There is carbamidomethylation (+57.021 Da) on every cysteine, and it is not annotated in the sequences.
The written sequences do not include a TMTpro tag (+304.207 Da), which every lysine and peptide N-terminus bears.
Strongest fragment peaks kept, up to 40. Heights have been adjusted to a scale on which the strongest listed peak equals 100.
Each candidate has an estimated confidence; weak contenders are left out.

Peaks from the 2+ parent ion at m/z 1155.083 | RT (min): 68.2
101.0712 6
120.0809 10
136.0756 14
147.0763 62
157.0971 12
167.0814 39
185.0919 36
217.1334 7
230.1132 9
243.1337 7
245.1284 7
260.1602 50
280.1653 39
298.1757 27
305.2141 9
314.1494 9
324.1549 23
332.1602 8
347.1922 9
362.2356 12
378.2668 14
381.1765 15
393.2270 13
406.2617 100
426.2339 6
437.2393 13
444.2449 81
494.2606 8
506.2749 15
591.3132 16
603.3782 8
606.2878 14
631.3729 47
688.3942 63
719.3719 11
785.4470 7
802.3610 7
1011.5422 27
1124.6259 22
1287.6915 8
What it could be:
#1 TPQGPPEIYSDTQFPSLQ [99%]
Modified residues: only the fixed ones
Chemical formula: C98[13C]7H158N22[15N]2O34
Calculated monoisotopic mass: 2308.1548 Da
Intensity explained: 94%
Taxon: Homo sapiens
Peptide ends: one end was not made by the enzyme
Residues the ladder does not order: P2-Q3, P6-E7, S10-T12
Explained peaks: 406.2617 is b1; 444.2449 is y4; 688.3942 is b4; 147.0763 is y1; 260.1602 is y2; 631.3729 is b3; 280.1653 is int(PSL-H2O); 167.0814 is int(PS-H2O); 185.0919 is int(PS); 1011.5422 is b7; 298.1757 is int(PSL); 324.1549 is int(PPE); 1124.6259 is b8; 591.3132 is y5; 381.1765 is int(GPPE); 136.0756 is imm(Y); 378.2668 is a1; 606.2878 is int(PQGPPE); 437.2393 is int(PPEI); 157.0971 is int(PS-CO); 719.3719 is y6; 120.0809 is imm(F); 347.1922 is y3; 305.2141 is intact tag; 230.1132 is int(TQ); 314.1494 is int(FPS-H2O); 332.1602 is int(FPS); 603.3782 is a3; 1287.6915 is b9; 785.4470 is b5; 245.1284 is int(FP); 217.1334 is int(FP-CO); 243.1337 is y2-NH3; 101.0712 is imm(Q); 426.2339 is y4-H2O

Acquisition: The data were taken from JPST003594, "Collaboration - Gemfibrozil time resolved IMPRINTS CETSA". Sample source (organism): Homo sapiens. Sample details: strain: PC3; fraction: 5. Digestion enzyme: trypsin. Mass spectrometer Q Exactive, fragmentation HCD.